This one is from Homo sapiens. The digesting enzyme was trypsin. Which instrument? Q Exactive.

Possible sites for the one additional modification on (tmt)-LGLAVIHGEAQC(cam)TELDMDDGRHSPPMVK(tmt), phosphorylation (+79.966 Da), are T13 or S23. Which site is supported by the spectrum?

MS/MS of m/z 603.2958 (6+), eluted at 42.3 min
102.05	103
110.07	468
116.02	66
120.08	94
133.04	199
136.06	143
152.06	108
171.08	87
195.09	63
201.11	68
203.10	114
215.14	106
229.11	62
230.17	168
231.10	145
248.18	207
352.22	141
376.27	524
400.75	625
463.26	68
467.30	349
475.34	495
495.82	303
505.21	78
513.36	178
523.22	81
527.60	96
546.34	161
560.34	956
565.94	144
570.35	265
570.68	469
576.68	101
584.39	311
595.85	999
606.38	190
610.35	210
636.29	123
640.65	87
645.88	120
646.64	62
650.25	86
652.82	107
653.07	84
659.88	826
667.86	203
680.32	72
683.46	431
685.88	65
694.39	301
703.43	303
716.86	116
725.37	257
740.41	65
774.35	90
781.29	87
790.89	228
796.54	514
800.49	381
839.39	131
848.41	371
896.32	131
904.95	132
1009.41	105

The site that agrees with y14(3+) at 636.29 and y11(2+) at 774.35 is S23 and not T13. The peptide is (tmt)-LGLAVIHGEAQC(cam)TELDMDDGRHS(ph)PPMVK(tmt), with the modification on S23.

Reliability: high
What each peak is: 595.85 = b10(2+), 560.34 = b9(2+), 659.88 = b11(2+), 400.75 = y5(2+), 376.27 = y1, 796.54 = b6, 475.34 = y2, 110.07 = imm(H), 683.46 = b5, 800.49 = y5, 848.41 = y13-98(2+), 467.30 = b7(2+), 584.39 = b4, 495.82 = b8(2+), 703.43 = y4, 725.37 = y11-98(2+), 790.89 = y12-98(2+), 610.35 = y9-98(2+), 667.86 = y10-98(2+), 133.04 = imm(C(cam)), 606.38 = y3, 513.36 = b3, 230.17 = intact tag, 231.10 = TE internal, 352.22 = y4(2+), 904.95 = y14-98(2+), 636.29 = y14(3+), 203.10 = TE-28 internal, 102.05 = imm(E), 774.35 = y11(2+), 195.09 = HG internal